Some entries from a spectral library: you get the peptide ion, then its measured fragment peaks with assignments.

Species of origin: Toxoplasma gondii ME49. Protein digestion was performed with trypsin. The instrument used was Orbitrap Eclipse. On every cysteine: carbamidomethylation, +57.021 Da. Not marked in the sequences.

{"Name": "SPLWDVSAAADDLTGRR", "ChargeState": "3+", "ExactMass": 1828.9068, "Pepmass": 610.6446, "peakList": [[120.0800,52],[136.0747,40],[141.1015,43],[157.0963,256,"a2"],[159.0908,88,"imm W"],[175.1183,99,"y1"],[183.1488,87,"PL-CO internal"],[185.0914,258,"b2"],[187.1071,34,"VS internal"],[187.1434,69],[211.1431,63,"PL internal"],[215.1030,30,"DV internal"],[272.1752,47,"LW-CO internal"],[280.1653,59,"b3-H2O"],[298.1750,146,"b3"],[300.1705,33,"LW internal"],[301.6895,70,"y5^2"],[302.1126,65,"WD internal"],[359.2031,118,"y6^2"],[415.1956,45,"LWD internal"],[456.2580,33,"a4"],[484.2558,43,"b4"],[488.2530,34],[523.2715,42,"y10^2"],[566.7881,208,"y11^2"],[581.9677,65],[602.3732,90,"y5"],[616.3224,399,"y12^2"],[673.8365,582,"y13^2"],[717.4037,78,"y6"],[758.3712,54],[766.8759,739,"y14^2"],[767.3776,1000,"b7-H2O"],[802.4736,34],[815.4005,33,"y7-NH3"],[823.4182,269,"y15^2"],[823.9197,573],[886.4417,36,"y8-NH3"],[957.4685,50,"y9-NH3"],[1115.5466,32,"y11-NH3"]]}
Confidence in the match: high

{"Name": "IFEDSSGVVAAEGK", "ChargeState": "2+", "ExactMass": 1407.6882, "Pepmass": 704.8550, "peakList": [[120.0731,51],[120.0806,479,"imm F"],[129.1018,102,"y1-H2O"],[130.0649,157],[136.0759,59],[169.0614,63],[175.1189,149],[186.0881,88],[204.1346,168,"y2"],[232.1070,141],[233.1651,1000,"a2"],[243.0766,251],[249.1237,128,"FE-CO internal"],[260.1027,185],[261.1601,369,"b2"],[277.1180,188,"FE internal"],[282.0874,84],[333.1794,162,"y3"],[392.1511,89],[392.2151,202],[404.2149,287,"y4"],[461.1808,67],[475.2532,402,"y5"],[562.8295,90],[574.3226,290,"y6"],[592.3329,117],[651.3902,102],[730.4095,292,"y8"],[764.8837,99],[777.3806,78],[806.4651,130],[817.4458,259,"y9"],[877.7924,159],[904.4739,288,"y10"],[964.5335,402],[1019.5018,526,"y11"],[1130.5208,134,"y12-H2O"],[1148.5488,742,"y12"],[1149.6089,287],[1295.6101,166,"y13"]]}
Confidence in the match: high

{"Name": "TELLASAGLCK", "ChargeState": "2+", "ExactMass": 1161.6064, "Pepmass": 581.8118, "peakList": [[84.0806,124,"imm K-NH3"],[86.0961,184,"imm L/I"],[110.0708,554],[115.0504,132],[119.0811,246],[120.0805,944],[129.1019,212,"y1-H2O"],[130.0645,263],[133.0426,150,"imm C(cam)"],[147.1126,209,"y1"],[157.0608,175],[159.0914,608],[170.0606,124],[176.1074,143],[202.0823,387],[203.1022,502,"a2"],[216.1011,188],[221.1288,268],[231.0977,1000,"b2"],[251.1499,151],[307.1436,317,"y2"],[344.1825,367,"b3"],[347.1389,124],[377.2021,187],[477.2525,175,"y4"],[496.2531,172],[514.2636,212],[548.2876,216,"y5"],[635.3200,419,"y6"],[660.8178,204],[669.8212,399],[706.3571,959,"y7"],[726.3625,235],[765.3605,126],[819.4313,819],[899.4272,183],[902.4180,130],[932.5220,521,"y9"],[949.9516,150],[1072.5327,236]]}
Confidence in the match: high

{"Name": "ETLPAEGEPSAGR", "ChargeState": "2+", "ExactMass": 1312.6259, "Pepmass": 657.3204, "peakList": [[102.0547,46,"a1"],[110.0708,56],[129.0659,46,"AG internal"],[129.1019,170],[136.0751,59],[141.1022,130,"PA-CO internal"],[147.1128,75],[159.1134,117],[161.9052,49],[168.7348,47],[169.0970,193,"PA internal"],[171.1121,77],[175.1189,135,"y1"],[187.1084,82],[195.0768,75],[213.0872,260,"b2-H2O"],[231.0975,127,"b2"],[260.1958,84],[298.1422,96,"PAE internal"],[326.1718,84,"b3-H2O"],[338.1824,141],[343.5716,77],[394.8999,57],[398.2400,102],[484.2085,104],[485.7334,597,"y10^2"],[487.2637,383,"y5"],[513.7348,97],[596.7910,66],[607.8303,65],[673.3293,306,"y7"],[758.4124,107],[767.2888,66],[802.3712,408,"y8"],[872.4347,82],[873.4048,357,"y9"],[929.4082,123],[970.4593,1000,"y10"],[1026.4674,242],[1218.6544,75]]}
Confidence in the match: high